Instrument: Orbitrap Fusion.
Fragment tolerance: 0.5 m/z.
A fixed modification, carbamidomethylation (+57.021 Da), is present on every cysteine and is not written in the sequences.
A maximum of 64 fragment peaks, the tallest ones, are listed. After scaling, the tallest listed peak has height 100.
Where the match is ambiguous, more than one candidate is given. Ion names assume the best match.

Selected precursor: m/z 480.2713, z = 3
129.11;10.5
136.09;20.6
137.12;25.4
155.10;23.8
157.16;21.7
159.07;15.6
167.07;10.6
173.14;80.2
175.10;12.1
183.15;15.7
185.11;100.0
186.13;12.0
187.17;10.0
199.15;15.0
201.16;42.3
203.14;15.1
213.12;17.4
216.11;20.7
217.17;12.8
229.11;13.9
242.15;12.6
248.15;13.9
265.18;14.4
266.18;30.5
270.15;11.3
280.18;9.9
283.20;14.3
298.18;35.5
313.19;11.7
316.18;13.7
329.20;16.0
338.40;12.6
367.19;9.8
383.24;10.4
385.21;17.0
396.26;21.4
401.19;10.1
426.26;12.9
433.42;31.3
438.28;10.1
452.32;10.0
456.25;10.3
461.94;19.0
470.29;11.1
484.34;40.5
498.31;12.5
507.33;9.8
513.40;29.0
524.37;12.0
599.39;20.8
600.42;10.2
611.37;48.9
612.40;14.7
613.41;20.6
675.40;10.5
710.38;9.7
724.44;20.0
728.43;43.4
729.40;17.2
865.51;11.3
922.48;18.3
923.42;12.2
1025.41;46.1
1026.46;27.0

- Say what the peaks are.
  137.12 y1-H2O
155.10 y1
201.16 a2
229.11 b2
265.18 y2-H2O
266.18 y2-NH3
283.20 y2
298.18 b3-H2O
316.18 b3
396.26 y3
498.31 b5-H2O
507.33 y4-NH3
513.40 b10-H2O++
524.37 y4
611.37 y5
612.40 y5 isotope
724.44 y6

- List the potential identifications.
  {"IDSLSAQLSQLQK[+8.0142]": "very high, 99%"}